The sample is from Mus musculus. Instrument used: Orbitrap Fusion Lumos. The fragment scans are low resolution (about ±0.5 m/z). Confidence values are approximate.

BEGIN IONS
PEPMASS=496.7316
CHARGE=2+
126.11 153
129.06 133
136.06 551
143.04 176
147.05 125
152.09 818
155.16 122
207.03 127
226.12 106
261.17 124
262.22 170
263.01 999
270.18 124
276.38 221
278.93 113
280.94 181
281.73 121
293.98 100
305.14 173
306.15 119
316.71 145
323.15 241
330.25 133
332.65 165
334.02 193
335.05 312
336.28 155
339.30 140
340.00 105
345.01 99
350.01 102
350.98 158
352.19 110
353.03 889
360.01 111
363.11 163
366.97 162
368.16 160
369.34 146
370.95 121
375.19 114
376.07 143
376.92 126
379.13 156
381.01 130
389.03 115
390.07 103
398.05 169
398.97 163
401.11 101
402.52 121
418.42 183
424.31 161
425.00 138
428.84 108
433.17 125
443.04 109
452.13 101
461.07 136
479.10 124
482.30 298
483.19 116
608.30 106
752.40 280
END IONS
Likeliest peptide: no peptide assigned
Precursor neutral mass: 991.449 Da